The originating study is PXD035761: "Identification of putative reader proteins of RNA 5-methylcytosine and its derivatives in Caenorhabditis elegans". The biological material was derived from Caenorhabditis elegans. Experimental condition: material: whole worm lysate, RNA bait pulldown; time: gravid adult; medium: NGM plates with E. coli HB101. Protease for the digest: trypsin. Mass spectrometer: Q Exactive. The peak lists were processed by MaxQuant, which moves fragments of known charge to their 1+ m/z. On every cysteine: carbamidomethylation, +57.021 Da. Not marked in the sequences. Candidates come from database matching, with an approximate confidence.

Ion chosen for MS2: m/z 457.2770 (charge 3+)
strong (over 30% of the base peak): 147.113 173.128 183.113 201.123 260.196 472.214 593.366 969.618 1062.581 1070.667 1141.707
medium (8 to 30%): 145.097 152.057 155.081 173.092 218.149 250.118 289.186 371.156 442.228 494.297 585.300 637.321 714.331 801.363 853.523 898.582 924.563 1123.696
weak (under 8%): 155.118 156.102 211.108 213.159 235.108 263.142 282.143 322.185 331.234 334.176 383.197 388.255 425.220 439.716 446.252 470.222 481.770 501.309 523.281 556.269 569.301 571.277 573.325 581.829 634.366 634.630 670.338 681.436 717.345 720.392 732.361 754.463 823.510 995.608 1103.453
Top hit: EVATAIRGAIVAAK (confident)
Calculated monoisotopic mass: 1368.8089 Da; Error: +0.2 ppm; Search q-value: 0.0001; Protein: Small ribosomal subunit protein uS5 (rps-2, P51403); Position in protein: 142-155; Protein's organism: Caenorhabditis elegans; Precursor neutral mass: 1368.809 Da; Order not shown by the fragments: E1-V2, I6-I10
Fragment matches: 1141.707 is y12+, 1070.667 is y11+, 147.113 is y1+, 201.123 is a2+, 969.618 is y10+, 218.149 is y2+, 898.582 is y9+, 173.092 is int(AT), 289.186 is y3+, 145.097 is y3++, 1123.696 is y12-H2O+, 155.081 is int(AT-H2O), 383.197 is b4-H2O+, 282.143 is b3-H2O+, 211.108 is b2-H2O+, 213.159 is int(IV), 388.255 is y4+